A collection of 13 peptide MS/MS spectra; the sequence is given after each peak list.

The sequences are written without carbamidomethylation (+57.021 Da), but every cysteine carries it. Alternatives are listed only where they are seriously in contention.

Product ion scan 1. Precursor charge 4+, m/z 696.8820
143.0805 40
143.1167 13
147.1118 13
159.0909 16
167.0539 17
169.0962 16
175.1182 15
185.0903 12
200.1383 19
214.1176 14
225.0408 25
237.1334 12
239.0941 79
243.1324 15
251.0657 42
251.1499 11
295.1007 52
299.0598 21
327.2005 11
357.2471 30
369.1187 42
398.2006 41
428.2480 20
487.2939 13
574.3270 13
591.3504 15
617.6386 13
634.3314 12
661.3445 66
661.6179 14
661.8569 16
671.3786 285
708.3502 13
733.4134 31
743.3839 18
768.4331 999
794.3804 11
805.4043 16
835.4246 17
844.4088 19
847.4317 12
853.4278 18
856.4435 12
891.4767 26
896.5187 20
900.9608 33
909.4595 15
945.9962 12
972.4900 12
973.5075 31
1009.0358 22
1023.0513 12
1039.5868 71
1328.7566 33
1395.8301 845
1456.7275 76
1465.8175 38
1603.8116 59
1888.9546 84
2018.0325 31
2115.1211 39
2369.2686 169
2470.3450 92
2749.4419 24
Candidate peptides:
1. AAATTPTKVYSEVHFTLAKPPSVVNR	99%
Modifications: none; Organism: Homo sapiens
Peak assignments:
| m/z | ion |
|---|---|
| 175.1182 | y1 |
| 487.2939 | y4 |
| 574.3270 | y5 |
| 671.3786 | y6 |
| 768.4331 | y7 |
| 896.5187 | y8 |
| 591.3504 | y11^2+ |
| 1328.7566 | y12 |
| 1465.8175 | y13 |
| 733.4134 | y13^2+ |
| 2369.2686 | y21 |
| 2470.3450 | y22 |
| 143.0805 | b2 |
| 214.1176 | b3 |
| 1456.7275 | b14 |
| 1603.8116 | b15 |
| 909.4595 | b17^2+ |
| 1888.9546 | b18 |
| 1009.0358 | b19^2+ |
| 398.2006 | b5-H2O |
| 844.4088 | b16-NH3^2+ |
| 900.9608 | b17-NH3^2+ |
| 185.0903 | internal PS |
| 200.1383 | internal AK |
| 237.1334 | internal VH |
| 327.2005 | internal PTK |
| 428.2480 | internal TPTK |

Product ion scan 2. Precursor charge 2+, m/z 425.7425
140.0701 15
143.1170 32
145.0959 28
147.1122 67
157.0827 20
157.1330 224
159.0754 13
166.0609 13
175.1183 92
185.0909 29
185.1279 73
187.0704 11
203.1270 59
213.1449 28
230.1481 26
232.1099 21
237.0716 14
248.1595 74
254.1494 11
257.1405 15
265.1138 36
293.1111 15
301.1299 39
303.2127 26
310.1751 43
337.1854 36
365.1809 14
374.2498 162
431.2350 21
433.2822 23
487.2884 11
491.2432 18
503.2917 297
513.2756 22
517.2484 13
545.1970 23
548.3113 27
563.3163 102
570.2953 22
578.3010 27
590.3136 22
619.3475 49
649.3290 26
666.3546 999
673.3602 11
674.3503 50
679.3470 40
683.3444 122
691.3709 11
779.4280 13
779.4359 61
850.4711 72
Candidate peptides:
1. ALYEAKR	99%
Modifications: none; Organism: Homo sapiens
Peak assignments:
| m/z | ion |
|---|---|
| 175.1183 | y1 |
| 303.2127 | y2 |
| 374.2498 | y3 |
| 503.2917 | y4 |
| 666.3546 | y5 |
| 779.4359 | y6 |
| 185.1279 | b2 |
| 649.3290 | y5-NH3 |
| 157.1330 | a2 |
| 850.4711 | prec |
| 293.1111 | internal YE |

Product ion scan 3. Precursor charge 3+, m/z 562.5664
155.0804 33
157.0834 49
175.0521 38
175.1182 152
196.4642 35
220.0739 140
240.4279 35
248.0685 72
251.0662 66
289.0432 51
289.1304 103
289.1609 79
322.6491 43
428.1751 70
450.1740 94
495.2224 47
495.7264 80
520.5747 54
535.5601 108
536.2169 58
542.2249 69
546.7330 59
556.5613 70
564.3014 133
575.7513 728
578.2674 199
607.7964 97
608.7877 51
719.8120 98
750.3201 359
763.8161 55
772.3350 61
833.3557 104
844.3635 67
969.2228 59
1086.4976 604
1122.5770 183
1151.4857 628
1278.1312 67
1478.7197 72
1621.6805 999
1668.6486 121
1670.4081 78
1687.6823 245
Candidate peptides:
1. CSCKPGVM[+15.9949]GDKCDR	90%
Modifications: oxidation on M8; Organism: Homo sapiens
Peak assignments:
| m/z | ion |
|---|---|
| 175.1182 | y1 |
| 450.1740 | y3 |
| 578.2674 | y4 |
| 750.3201 | y6 |
| 575.7513 | y10^2+ |
| 719.8120 | y12^2+ |
| 248.0685 | b2 |
| 833.3557 | y7-CH4SO |
| 1086.4976 | y10-CH4SO |
| 220.0739 | a2 |
| 556.5613 | prec-H2O^3+ |

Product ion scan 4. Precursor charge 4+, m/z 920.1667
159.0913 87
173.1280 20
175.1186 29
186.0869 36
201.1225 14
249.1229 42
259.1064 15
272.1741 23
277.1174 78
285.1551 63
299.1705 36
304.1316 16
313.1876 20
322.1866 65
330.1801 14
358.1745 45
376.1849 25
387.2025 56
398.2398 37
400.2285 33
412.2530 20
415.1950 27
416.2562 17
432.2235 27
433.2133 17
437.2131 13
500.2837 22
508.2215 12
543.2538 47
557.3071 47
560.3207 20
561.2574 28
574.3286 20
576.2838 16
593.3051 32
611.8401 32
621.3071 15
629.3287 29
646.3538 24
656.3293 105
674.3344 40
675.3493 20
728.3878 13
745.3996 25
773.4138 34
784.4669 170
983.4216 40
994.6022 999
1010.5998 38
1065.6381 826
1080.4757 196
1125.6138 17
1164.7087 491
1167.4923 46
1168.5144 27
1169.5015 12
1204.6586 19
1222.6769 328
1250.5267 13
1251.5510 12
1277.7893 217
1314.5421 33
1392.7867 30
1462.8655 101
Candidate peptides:
1. SLWIGYSFLM[+15.9949]HTGAGDQGGGQALM[+15.9949]SPGSCLEDFR	90%
Modifications: oxidation on M10 and oxidation on M24; Organism: Homo sapiens
Peak assignments:
| m/z | ion |
|---|---|
| 175.1186 | y1 |
| 322.1866 | y2 |
| 437.2131 | y3 |
| 983.4216 | y8 |
| 1080.4757 | y9 |
| 1314.5421 | y11 |
| 201.1225 | b2 |
| 387.2025 | b3 |
| 500.2837 | b4 |
| 557.3071 | b5 |
| 173.1280 | a2 |
| 159.0913 | imm. W |

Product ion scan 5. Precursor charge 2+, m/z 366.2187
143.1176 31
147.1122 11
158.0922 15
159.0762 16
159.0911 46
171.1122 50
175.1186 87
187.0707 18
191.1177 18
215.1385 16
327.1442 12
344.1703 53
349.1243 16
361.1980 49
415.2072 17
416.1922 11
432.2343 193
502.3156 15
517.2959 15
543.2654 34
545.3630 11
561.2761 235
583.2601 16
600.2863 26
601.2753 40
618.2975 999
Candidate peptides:
1. DAAITLK	85%
2. other	15%
Modifications: none; Organism: Homo sapiens
Peak assignments:
| m/z | ion |
|---|---|
| 147.1122 | y1 |
| 545.3630 | y5 |
| 187.0707 | b2 |
| 159.0762 | a2 |

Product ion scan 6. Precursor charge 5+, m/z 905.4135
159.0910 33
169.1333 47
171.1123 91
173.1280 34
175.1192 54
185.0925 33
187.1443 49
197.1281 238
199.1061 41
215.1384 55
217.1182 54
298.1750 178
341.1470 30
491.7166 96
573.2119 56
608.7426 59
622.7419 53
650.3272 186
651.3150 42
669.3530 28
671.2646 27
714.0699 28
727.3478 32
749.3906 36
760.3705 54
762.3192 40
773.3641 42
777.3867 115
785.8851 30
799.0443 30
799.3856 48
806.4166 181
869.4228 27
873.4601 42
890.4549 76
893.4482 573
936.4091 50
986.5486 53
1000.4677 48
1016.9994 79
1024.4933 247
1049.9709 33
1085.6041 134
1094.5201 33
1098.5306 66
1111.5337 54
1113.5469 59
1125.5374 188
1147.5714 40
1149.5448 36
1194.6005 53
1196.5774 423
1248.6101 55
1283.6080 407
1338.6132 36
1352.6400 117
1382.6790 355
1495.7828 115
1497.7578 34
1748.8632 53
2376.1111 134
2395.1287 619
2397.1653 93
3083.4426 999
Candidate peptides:
1. CDTCSQQHQVPVPGGPVGHSIHCEVCDHCVVLLLDDLER	90%
Modifications: only the fixed ones; Organism: Homo sapiens
Peak assignments:
| m/z | ion |
|---|---|
| 175.1192 | y1 |
| 760.3705 | y6 |
| 873.4601 | y7 |
| 986.5486 | y8 |
| 1085.6041 | y9 |
| 2395.1287 | y19 |
| 799.0443 | y19^3+ |
| 1338.6132 | y22^2+ |
| 3083.4426 | y27 |
| 573.2119 | b9^2+ |
| 622.7419 | b10^2+ |
| 671.2646 | b11^2+ |
| 799.3856 | y19^3+ iso1 |

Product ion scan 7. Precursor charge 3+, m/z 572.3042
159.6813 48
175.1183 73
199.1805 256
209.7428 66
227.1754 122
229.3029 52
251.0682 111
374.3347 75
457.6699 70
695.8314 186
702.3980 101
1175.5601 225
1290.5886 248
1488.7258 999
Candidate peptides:
1. LLVVDQETDEELRR	90%
Modifications: none; Organism: Homo sapiens
Peak assignments:
| m/z | ion |
|---|---|
| 175.1183 | y1 |
| 1175.5601 | y9 |
| 1290.5886 | y10 |
| 1488.7258 | y12 |
| 227.1754 | b2 |
| 199.1805 | a2 |

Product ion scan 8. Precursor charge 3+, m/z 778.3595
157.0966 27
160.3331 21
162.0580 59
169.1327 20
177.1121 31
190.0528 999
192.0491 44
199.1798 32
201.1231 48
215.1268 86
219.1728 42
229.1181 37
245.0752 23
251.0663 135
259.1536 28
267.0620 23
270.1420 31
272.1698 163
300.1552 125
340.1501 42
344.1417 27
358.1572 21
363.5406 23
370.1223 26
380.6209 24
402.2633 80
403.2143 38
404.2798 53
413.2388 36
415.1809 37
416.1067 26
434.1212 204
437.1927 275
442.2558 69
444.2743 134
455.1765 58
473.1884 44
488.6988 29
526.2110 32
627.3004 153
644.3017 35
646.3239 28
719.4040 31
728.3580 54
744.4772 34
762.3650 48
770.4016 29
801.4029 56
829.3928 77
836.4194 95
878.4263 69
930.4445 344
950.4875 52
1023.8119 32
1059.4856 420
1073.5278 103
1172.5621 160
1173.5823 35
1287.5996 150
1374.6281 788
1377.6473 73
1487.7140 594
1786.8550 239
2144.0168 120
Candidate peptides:
1. [+42.0106]-M[+15.9949]EDLDALLSDLETTTSHMPR	99%
Modifications: acetylation on the N-terminus and oxidation on M1; Organism: Homo sapiens
Peak assignments:
| m/z | ion |
|---|---|
| 272.1698 | y2 |
| 403.2143 | y3 |
| 627.3004 | y5 |
| 728.3580 | y6 |
| 829.3928 | y7 |
| 930.4445 | y8 |
| 1059.4856 | y9 |
| 1172.5621 | y10 |
| 1287.5996 | y11 |
| 644.3017 | y11^2+ |
| 1374.6281 | y12 |
| 1487.7140 | y13 |
| 836.4194 | y15^2+ |
| 1786.8550 | y16 |
| 950.4875 | y17^2+ |
| 2144.0168 | y19 |
| 190.0528 | b1 |
| 434.1212 | b3 |
| 370.1223 | b3-CH4SO |
| 416.1067 | b3-H2O |
| 162.0580 | a1 |
| 201.1231 | internal LS |
| 229.1181 | internal DL |
| 245.0752 | internal ED |
| 300.1552 | internal LDA |
| 340.1501 | internal EDL-H2O |
| 344.1417 | internal DLD |
| 358.1572 | internal EDL |
| 413.2388 | internal LDAL |
| 415.1809 | internal DLDA |
| 473.1884 | internal EDLD |

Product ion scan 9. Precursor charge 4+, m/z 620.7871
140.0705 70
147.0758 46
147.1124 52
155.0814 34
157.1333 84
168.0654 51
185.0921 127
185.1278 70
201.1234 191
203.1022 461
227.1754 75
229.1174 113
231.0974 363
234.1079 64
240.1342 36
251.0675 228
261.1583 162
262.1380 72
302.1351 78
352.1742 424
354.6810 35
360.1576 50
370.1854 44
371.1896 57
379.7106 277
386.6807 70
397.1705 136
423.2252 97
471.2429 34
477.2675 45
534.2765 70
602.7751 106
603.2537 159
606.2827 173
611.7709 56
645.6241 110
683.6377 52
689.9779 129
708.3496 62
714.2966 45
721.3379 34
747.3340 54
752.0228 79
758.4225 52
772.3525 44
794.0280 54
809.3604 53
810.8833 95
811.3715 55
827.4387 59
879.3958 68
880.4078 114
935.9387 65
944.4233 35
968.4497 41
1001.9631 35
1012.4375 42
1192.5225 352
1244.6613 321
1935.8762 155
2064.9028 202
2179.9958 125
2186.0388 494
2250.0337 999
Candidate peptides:
1. TEALMDAQKEDFNSKHM[+15.9949]ANQR	90%
Modifications: oxidation on M17; Organism: Homo sapiens
Peak assignments:
| m/z | ion |
|---|---|
| 772.3525 | y6 |
| 386.6807 | y6^2+ |
| 810.8833 | y13^2+ |
| 645.6241 | y16^3+ |
| 2250.0337 | y19 |
| 231.0974 | b2 |
| 302.1351 | b3 |
| 747.3340 | b13^2+ |
| 708.3496 | y6-CH4SO |
| 354.6810 | y6-CH4SO^2+ |
| 2186.0388 | y19-CH4SO |
| 203.1022 | a2 |
| 360.1576 | internal LMD |

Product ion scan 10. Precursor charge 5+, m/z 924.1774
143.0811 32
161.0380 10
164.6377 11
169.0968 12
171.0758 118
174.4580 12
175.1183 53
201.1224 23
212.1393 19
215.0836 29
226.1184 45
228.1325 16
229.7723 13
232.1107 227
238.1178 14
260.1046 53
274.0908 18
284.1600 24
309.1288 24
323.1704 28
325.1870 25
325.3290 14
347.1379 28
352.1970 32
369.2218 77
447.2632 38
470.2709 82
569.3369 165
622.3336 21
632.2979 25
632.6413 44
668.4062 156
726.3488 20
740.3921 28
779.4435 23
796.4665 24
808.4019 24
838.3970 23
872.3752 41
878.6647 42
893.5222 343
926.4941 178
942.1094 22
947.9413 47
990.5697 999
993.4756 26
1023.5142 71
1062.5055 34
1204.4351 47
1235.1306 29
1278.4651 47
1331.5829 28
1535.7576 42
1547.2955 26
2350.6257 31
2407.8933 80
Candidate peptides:
1. CVSTNM[+15.9949]CIPASFHCDEESDCPDRSDEFGCM[+15.9949]PPQVVTPPR	90%
Modifications: oxidation on M6 and oxidation on M30; Organism: Homo sapiens
Peak assignments:
| m/z | ion |
|---|---|
| 175.1183 | y1 |
| 369.2218 | y3 |
| 470.2709 | y4 |
| 569.3369 | y5 |
| 668.4062 | y6 |
| 796.4665 | y7 |
| 893.5222 | y8 |
| 447.2632 | y8^2+ |
| 990.5697 | y9 |
| 260.1046 | b2 |
| 347.1379 | b3 |
| 352.1970 | y3-NH3 |
| 779.4435 | y7-NH3 |
| 232.1107 | a2 |
| 169.0968 | internal PA |
| 201.1224 | internal VT |
| 226.1184 | internal PQ |
| 228.1325 | internal QV |
| 323.1704 | internal PPQ |
| 325.1870 | internal PQV |

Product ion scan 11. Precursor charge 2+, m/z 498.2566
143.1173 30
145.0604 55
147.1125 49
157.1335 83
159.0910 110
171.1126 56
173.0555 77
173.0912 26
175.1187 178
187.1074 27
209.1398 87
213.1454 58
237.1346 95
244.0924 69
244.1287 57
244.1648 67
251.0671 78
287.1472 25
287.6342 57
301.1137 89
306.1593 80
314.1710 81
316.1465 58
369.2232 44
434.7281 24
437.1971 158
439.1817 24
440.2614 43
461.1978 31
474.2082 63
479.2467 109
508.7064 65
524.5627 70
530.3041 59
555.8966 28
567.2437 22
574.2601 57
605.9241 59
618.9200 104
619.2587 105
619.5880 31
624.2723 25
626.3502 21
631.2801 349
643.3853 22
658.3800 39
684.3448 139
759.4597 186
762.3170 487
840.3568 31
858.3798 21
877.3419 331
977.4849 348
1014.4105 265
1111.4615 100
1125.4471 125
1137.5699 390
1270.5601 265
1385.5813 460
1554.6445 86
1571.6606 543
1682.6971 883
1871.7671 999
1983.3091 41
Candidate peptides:
1. AGPSGWAPPR	90%
Modifications: none; Organism: Homo sapiens
Peak assignments:
| m/z | ion |
|---|---|
| 175.1187 | y1 |
| 369.2232 | y3 |
| 440.2614 | y4 |
| 626.3502 | y5 |
| 159.0910 | imm. W |

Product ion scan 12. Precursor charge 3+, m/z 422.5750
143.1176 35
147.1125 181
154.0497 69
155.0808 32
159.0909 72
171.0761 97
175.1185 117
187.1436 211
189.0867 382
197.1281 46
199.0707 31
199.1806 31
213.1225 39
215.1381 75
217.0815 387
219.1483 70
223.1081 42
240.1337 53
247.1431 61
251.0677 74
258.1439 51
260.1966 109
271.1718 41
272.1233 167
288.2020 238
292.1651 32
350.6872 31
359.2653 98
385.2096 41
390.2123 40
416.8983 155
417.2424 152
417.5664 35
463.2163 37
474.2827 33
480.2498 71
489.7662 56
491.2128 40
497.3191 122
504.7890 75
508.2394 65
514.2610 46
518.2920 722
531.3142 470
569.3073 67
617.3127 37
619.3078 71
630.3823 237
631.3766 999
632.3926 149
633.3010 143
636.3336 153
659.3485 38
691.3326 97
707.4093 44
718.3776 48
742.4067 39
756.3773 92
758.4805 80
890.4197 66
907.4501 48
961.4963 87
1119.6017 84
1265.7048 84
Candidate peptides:
1. KESYKVGDVLK	99%
Modifications: none; Organism: Homo sapiens
Peak assignments:
| m/z | ion |
|---|---|
| 147.1125 | y1 |
| 260.1966 | y2 |
| 359.2653 | y3 |
| 531.3142 | y5 |
| 630.3823 | y6 |
| 758.4805 | y7 |
| 504.7890 | y9^2+ |
| 569.3073 | y10^2+ |
| 258.1439 | b2 |
| 508.2394 | b4 |
| 636.3336 | b5 |
| 907.4501 | b8 |
| 1119.6017 | b10 |
| 240.1337 | b2-H2O |
| 491.2128 | b4-NH3 |
| 619.3078 | b5-NH3 |
| 718.3776 | b6-NH3 |
| 890.4197 | b8-NH3 |
| 416.8983 | prec-NH3^3+ |
| 1265.7048 | prec |
| 272.1233 | internal VGD |
| 385.2096 | internal GDVL |

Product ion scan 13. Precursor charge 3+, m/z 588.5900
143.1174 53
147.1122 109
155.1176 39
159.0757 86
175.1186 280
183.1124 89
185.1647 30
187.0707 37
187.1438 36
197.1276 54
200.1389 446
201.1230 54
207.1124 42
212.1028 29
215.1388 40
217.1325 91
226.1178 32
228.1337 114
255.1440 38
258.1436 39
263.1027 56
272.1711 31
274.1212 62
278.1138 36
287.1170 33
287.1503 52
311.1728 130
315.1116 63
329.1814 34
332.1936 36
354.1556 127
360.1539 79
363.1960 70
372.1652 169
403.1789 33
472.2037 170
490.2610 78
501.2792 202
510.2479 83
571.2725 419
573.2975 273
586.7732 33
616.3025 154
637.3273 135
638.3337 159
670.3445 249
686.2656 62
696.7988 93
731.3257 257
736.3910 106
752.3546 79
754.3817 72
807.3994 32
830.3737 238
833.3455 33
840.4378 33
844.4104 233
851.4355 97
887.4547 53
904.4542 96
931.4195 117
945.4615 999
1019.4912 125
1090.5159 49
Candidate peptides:
1. AYHPGCFTCVVCHR	99%
Modifications: only the fixed ones; Organism: Homo sapiens
Peak assignments:
| m/z | ion |
|---|---|
| 175.1186 | y1 |
| 472.2037 | y3 |
| 571.2725 | y4 |
| 670.3445 | y5 |
| 830.3737 | y6 |
| 931.4195 | y7 |
| 696.7988 | y11^2+ |
| 372.1652 | b3 |
| 686.2656 | b6 |
| 833.3455 | b7 |
| 354.1556 | b3-H2O |
| 207.1124 | a2 |
| 315.1116 | internal PGC |

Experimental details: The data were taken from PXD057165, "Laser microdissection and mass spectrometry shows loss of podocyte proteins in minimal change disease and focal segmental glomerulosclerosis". Sampled organism(s): Homo sapiens. FFPE kidney sections on PEN slides, deparaffinized; glomeruli laser-microdissected; proteins extracted by heating at 98°C in Tris/zwittergent, reduced with TCEP, alkylated with iodoacetamide, digested with trypsin/LysC; label-free LC-MS/MS on Q Exactive. Digestion was done with trypsin. The experiment used Q Exactive as its mass spectrometer.